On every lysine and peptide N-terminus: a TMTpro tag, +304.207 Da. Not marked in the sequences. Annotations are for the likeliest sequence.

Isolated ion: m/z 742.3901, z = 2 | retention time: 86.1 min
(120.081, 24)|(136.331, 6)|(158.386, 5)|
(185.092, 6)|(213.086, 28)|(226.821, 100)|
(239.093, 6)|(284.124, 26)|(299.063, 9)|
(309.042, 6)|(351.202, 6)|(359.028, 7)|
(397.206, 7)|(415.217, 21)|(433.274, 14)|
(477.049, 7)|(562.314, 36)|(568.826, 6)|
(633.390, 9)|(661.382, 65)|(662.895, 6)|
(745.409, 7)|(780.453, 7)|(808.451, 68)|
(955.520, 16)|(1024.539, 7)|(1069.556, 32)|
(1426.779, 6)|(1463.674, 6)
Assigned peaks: 415.217 (y4+); 433.274 (b1+ +Q); 562.314 (b2+ +E); 661.382 (b3+ +V); 808.451 (b4+ +F); 955.520 (b5+ +F); 1069.556 (b6+ +N); 397.206 (y4-H2O+); 633.390 (a3+); 780.453 (a4+); 185.092 (int(PD-CO)); 213.086 (int(PD)); 284.124 (int(PDA)); 120.081 (imm. F)
Peptide candidates:
#1 QEVFFNPDAL (99%)
Molecular formula: C63[13C]7H103N13[15N]2O20
Calculated mass: 1482.7679 Da
Intensity explained: 65%
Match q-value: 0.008

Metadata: Enzyme: trypsin. MS/MS acquired on Orbitrap Fusion Lumos.